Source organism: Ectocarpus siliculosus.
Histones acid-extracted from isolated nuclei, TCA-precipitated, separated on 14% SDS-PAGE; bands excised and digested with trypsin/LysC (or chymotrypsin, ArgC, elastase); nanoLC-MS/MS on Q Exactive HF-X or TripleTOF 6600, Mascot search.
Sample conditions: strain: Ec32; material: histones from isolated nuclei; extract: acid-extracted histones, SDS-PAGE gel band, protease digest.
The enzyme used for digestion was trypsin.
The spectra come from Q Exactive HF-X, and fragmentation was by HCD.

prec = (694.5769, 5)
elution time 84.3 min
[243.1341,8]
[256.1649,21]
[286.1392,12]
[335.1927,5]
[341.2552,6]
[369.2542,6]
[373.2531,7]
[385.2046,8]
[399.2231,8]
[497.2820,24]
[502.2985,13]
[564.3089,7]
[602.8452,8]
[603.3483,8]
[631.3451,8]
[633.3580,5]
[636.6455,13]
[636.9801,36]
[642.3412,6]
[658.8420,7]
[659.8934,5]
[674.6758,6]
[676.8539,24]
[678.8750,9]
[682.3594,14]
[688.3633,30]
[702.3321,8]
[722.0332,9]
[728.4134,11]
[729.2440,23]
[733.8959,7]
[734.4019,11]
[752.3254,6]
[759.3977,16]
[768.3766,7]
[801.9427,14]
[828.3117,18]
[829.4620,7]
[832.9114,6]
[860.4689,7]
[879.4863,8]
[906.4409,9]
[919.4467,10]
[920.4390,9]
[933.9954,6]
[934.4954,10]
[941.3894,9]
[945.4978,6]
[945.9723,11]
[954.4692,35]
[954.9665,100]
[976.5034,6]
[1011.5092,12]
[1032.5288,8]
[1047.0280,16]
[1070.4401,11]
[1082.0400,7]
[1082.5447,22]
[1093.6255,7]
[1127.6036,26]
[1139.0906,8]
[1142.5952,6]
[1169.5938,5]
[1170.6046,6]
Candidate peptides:
1) DFPWRPKPLSELIGTEFVTKPGTLAGEEVVR	strong
Mods: none | Elemental formula: C160H250N40O46 | Calculated mass: 3467.8453 Da | Error: +0.8 ppm | Explained intensity: 24% | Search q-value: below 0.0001 | Species: Ectocarpus siliculosus | Observed mass: 3467.848 Da | Order taken from the database: D1-R5, P6-L12, G14-E16, T19-K20, P21-L24, V29-R31
Matched peaks:
688.3633 → y6
1127.6036 → y11
759.3977 → y7
801.9427 → y15^2
502.2985 → y4
728.4134 → y14^2
734.4019 → b12^2 iso1
934.4954 → b16^2 iso1
678.8750 → y13^2
631.3451 → y5
702.3321 → b5
860.4689 → b15-H2O^2
733.8959 → b12^2
373.2531 → y3
564.3089 → y11^2
945.4978 → y18^2
933.9954 → b16^2